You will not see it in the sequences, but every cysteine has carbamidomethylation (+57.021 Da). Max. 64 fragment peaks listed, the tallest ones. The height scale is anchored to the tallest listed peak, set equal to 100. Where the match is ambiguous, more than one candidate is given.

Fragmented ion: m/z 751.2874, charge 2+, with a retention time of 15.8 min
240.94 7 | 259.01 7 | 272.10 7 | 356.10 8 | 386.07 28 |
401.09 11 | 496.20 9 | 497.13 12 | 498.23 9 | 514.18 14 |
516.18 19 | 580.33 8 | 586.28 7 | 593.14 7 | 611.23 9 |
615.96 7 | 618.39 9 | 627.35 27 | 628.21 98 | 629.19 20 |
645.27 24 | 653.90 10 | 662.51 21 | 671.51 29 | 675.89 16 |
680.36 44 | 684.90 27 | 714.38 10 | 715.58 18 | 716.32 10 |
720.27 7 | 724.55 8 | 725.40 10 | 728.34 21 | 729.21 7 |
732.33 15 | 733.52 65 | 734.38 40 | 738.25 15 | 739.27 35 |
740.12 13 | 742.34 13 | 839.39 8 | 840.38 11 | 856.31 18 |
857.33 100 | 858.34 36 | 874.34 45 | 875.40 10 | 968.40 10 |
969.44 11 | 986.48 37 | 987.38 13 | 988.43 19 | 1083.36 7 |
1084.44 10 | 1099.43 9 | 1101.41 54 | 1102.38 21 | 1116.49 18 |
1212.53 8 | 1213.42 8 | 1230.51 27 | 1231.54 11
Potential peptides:
1. AAEEDETQNQHDD (0.99)
Error: +0.1 ppm
Explained intensity: 71%
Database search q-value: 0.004
Measured neutral mass: 1500.560 Da
What each peak is: 272.10 = b3, 386.07 = y3, 401.09 = b4, 496.20 = y4-H2O, 497.13 = y4-NH3, 514.18 = y4, 516.18 = b5, 611.23 = y5-NH3, 615.96 = y10^2, 627.35 = b11^2 or b6-H2O, 628.21 = y5, 629.19 = y5+i, 645.27 = b6, 680.36 = y11^2, 684.90 = b12^2, 728.34 = b7-H2O, 729.21 = b7-H2O+i, 738.25 = y6-H2O, 739.27 = y6-NH3, 740.12 = y6-NH3+i, 742.34 = prec-H2O^2, 856.31 = b8-H2O, 857.33 = y7, 858.34 = y7+i, 874.34 = b8, 875.40 = b8+i, 968.40 = y8-H2O, 986.48 = y8, 987.38 = y8+i, 988.43 = b9, 1083.36 = y9-H2O, 1099.43 = b10-NH3, 1101.41 = y9, 1102.38 = y9+i, 1116.49 = b10, 1213.42 = y10-NH3, 1230.51 = y10, 1231.54 = y10+i

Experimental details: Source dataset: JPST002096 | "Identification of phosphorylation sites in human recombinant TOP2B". Derived from Homo sapiens. The sample: strain: HEK293 (protein source); material: recombinant deubiquitinated TOP2B protein, gel band; method: nano C18 LC-MS/MS, LTQ-Orbitrap Velos Pro, CID top-10. The digesting enzyme was trypsin. Fragmented by CID. Fragment masses are of low resolution, good to about 0.5 m/z.